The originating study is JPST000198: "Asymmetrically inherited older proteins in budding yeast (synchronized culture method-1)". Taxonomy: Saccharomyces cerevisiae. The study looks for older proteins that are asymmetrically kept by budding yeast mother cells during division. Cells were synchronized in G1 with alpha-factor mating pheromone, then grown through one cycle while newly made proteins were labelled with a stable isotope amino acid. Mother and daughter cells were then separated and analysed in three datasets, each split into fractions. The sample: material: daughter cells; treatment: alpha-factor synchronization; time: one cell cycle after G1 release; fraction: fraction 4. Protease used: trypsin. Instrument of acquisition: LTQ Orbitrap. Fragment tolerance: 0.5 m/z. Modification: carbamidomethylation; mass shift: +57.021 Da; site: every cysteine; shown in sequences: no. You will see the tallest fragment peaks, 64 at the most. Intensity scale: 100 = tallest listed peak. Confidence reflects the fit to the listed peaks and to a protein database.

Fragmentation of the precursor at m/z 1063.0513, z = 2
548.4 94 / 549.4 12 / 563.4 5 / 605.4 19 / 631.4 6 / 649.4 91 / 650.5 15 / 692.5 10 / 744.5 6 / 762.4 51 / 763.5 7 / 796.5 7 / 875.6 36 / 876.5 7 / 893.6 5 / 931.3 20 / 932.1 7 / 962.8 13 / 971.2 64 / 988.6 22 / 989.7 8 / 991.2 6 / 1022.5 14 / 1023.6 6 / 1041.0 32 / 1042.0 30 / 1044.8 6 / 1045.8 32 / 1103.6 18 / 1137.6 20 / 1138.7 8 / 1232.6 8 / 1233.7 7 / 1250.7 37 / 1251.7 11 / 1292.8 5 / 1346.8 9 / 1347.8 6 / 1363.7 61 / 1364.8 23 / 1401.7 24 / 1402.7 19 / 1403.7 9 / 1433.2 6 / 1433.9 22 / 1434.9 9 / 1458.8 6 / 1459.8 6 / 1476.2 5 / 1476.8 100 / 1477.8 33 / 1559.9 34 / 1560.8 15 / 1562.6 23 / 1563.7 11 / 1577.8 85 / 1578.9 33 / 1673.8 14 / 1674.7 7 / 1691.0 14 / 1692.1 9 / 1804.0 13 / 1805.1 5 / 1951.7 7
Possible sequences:
1) LAHLQESNEDLLLTPFER	99%
Modifications: none; Elemental formula: C94H149N25O31; Precursor mass error: +1.4 ppm; Matched intensity: 76%; Backbone bonds with an ion: 13 of 17; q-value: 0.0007; Taxon: Saccharomyces cerevisiae
Fragment matches:
548.4 94 y(4) / 549.4 12 y(4) M+1 / 563.4 5 b(5) / 605.4 19 none / 631.4 6 y(5)-H2O / 649.4 91 y(5) / 650.5 15 y(5) M+1 / 692.5 10 b(6) / 744.5 6 y(6)-H2O / 762.4 51 y(6) or b(7)-NH3 / 763.5 7 none / 796.5 7 none / 875.6 36 y(7) / 876.5 7 none / 893.6 5 b(8) / 931.3 20 none / 932.1 7 none / 962.8 13 none / 971.2 64 y(16)++ / 988.6 22 y(8) / 989.7 8 y(8) M+1 / 991.2 6 none / 1022.5 14 b(9) / 1023.6 6 b(9) M+1 / 1041.0 32 none / 1042.0 30 none / 1044.8 6 none / 1045.8 32 none / 1103.6 18 y(9) / 1137.6 20 b(10) / 1138.7 8 b(10) M+1 / 1232.6 8 y(10) or b(11)-H2O / 1233.7 7 none / 1250.7 37 b(11) / 1251.7 11 b(11) M+1 / 1292.8 5 none / 1346.8 9 y(11) / 1347.8 6 y(11) M+1 / 1363.7 61 b(12) / 1364.8 23 b(12) M+1 / 1401.7 24 none / 1402.7 19 none / 1403.7 9 none / 1433.2 6 none / 1433.9 22 y(12) / 1434.9 9 y(12) M+1 / 1458.8 6 b(13)-H2O / 1459.8 6 b(13)-NH3 / 1476.2 5 none / 1476.8 100 b(13) / 1477.8 33 b(13) M+1 / 1559.9 34 b(14)-H2O / 1560.8 15 none / 1562.6 23 none / 1563.7 11 none / 1577.8 85 b(14) / 1578.9 33 b(14) M+1 / 1673.8 14 y(14)-NH3 / 1674.7 7 y(14)-NH3 M+1 / 1691.0 14 y(14) / 1692.1 9 y(14) M+1 / 1804.0 13 y(15) / 1805.1 5 none / 1951.7 7 none